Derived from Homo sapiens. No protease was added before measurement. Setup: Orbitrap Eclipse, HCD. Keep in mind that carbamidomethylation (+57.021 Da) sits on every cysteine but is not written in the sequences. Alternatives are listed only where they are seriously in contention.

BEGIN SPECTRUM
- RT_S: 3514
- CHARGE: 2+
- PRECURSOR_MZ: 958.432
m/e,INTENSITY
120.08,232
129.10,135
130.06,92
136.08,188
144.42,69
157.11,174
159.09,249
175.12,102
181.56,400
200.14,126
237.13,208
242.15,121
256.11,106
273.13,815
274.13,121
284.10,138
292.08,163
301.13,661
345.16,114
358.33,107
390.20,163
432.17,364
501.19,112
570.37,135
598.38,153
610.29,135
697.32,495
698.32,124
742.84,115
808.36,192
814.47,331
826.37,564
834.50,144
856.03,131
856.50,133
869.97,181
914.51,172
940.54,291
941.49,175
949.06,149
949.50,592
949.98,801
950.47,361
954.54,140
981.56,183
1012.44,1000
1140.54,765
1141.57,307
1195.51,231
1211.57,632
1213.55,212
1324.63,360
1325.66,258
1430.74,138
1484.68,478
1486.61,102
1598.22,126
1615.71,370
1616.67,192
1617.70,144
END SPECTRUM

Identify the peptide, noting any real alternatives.
NWMCLAKWESGYNTR (prob. 99%)

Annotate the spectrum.
y8 1012.44, a2 273.13, y9 1140.54, b2 301.13, y10 1211.57, y7 826.37, y6 697.32, y12 1484.68, y13 1615.71, b3 432.17, imm W 159.09, y13²⁺ 808.36, imm Y 136.08, y1-H2O 157.11, int(MC) 292.08, y3 390.20, b2-NH3 284.10, y5 610.29, y12²⁺ 742.84, int(CLA) 345.16, y1 175.12

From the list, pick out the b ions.
b2 and b3.

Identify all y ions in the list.
y1, y3, y5, y6, y7, y8, y9, y10, y12 and y13.